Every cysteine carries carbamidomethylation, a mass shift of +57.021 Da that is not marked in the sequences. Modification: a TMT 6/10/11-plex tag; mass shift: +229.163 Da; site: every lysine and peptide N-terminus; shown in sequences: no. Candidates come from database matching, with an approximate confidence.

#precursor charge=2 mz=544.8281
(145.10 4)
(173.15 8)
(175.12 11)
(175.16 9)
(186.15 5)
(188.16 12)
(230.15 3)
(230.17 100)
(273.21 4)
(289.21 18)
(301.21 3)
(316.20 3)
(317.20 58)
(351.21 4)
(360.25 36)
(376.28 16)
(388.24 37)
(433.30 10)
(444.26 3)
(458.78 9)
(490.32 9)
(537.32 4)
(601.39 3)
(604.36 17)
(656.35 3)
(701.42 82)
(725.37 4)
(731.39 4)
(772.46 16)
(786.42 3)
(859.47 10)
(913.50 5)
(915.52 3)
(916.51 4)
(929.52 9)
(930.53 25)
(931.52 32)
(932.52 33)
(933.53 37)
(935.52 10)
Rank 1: SAPGGGGK, very high
PTMs: only the fixed ones | Formula: C41[13C]8H83N11[15N]2O14 | Monoisotopic mass: 1087.6392 Da | Matched intensity: 61% | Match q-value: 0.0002 | From protein: LIM and SH3 domain protein 1 (LASP1, Q14847) | Precursor neutral mass: 1087.642 Da | Residues whose order the peaks leave open: none
Explained peaks: y1 = 376.28 | y2 = 433.30 | y3 = 490.32 | y5 = 604.36 | y6 = 701.42 | y6(2+) = 351.21 | y7 = 772.46 | b1 = 317.20 | b2 = 388.24 | b6 = 656.35 | a1 = 289.21 | a2 = 360.25 | whole tag = 230.17

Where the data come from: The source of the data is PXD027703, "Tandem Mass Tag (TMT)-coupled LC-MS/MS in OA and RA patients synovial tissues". The analysed material came from Homo sapiens. Experimental condition: run type: fraction series; material: synovial tissue; mixed groups: rheumatoid arthritis pools and osteoarthritis pools; extract: high pH reversed-phase peptide fraction. Enzyme used for proteolysis: trypsin. Acquired on Q Exactive with HCD.